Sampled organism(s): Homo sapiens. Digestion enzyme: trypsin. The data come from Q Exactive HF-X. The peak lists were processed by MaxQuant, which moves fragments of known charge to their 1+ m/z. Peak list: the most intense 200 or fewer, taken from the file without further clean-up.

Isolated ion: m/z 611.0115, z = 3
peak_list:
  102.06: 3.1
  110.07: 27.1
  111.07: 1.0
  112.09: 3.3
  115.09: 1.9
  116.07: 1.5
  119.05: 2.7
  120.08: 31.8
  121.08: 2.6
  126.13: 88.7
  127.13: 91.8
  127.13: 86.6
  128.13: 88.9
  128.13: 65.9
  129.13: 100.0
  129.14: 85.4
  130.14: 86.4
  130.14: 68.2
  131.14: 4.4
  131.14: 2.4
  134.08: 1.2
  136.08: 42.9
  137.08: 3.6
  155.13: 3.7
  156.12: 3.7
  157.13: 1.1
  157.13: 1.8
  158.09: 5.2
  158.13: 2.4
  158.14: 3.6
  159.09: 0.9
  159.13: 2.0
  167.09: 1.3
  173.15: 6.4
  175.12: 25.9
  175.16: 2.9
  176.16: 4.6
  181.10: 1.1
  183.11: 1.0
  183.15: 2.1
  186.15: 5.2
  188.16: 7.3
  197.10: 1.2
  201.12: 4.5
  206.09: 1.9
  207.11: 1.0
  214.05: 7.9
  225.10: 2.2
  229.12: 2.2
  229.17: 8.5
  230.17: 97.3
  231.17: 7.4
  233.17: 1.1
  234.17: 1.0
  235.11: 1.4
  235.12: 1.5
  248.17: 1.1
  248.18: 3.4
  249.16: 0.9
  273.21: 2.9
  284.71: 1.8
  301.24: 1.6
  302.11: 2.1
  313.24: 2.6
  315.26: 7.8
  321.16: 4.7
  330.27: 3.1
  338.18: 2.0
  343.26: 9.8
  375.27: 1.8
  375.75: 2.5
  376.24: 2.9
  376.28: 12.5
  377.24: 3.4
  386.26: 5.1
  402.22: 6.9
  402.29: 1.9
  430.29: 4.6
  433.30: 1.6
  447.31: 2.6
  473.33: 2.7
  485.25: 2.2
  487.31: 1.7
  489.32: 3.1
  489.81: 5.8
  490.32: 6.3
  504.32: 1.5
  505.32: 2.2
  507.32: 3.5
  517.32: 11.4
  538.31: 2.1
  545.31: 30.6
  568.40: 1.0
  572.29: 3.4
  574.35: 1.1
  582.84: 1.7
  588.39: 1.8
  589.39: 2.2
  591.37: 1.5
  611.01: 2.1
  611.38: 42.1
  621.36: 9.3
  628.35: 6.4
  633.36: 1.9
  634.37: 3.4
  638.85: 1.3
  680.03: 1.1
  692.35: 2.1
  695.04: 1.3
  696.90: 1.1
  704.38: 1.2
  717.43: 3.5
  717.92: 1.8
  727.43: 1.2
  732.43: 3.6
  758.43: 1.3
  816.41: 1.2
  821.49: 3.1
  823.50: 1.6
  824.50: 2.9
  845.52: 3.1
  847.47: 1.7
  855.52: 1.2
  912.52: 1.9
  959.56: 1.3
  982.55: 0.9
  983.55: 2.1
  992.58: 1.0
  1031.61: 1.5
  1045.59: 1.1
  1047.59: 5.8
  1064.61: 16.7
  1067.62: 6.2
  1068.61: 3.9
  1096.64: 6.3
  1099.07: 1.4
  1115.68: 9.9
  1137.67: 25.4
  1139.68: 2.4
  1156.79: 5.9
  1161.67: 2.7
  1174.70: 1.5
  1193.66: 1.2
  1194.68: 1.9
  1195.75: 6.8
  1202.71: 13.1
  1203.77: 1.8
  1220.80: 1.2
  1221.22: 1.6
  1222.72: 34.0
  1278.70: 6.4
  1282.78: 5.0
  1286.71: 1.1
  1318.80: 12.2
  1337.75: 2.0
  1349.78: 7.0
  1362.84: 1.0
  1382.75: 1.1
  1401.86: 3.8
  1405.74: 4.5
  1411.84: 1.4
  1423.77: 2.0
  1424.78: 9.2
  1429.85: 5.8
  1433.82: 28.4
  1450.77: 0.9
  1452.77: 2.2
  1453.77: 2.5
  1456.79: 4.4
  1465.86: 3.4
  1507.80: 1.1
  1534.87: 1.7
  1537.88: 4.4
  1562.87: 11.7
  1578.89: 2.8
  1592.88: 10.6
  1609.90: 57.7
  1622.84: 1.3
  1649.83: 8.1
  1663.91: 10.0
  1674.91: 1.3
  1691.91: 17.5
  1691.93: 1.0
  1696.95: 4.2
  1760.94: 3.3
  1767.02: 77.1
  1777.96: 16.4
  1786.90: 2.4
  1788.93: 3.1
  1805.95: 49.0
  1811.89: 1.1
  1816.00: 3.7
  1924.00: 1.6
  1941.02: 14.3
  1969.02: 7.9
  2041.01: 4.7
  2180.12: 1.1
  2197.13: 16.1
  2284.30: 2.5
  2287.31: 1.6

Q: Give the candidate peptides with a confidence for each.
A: (+229.16)-LSDM(+15.99)PLK(+229.16)SFYR
Estimated confidence: confident
Competing matches: none in contention

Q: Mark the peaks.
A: 112.09 [immonium R-NH3], 120.08 [immonium F], 121.08 [immonium F 13C], 126.13 [reporter], 127.13 [reporter], 127.13 [reporter], 128.13 [reporter], 128.13 [reporter], 129.13 [reporter], 129.14 [reporter], 130.14 [reporter], 130.14 [reporter], 131.14 [reporter], 131.14 [reporter], 136.08 [immonium Y], 137.08 [immonium Y 13C], 158.09 [y1-NH3], 175.12 [y1], 230.17 [whole tag], 231.17 [whole tag 13C], 315.26 [a1], 321.16 [y2-NH3], 338.18 [y2], 343.26 [b1], 402.29 [a2], 430.29 [b2], 485.25 [y3], 517.32 [a3], 545.31 [b3], 572.29 [y4], 611.01 [parent^3], 628.35 [b4-CH4SO], 692.35 [b4], 912.52 [y5-NH3], 1139.68 [y7], 1195.75 [b7-CH4SO], 1222.72 [y8-CH4SO], 1282.78 [b8-CH4SO], 1286.71 [y8], 1337.75 [y9-CH4SO], 1424.78 [y10-CH4SO], 1429.85 [b9-CH4SO]

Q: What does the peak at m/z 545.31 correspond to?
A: Ion: b3. m/z: 545.31. Corresponds to the first 3 residues (LSD), charge 1+.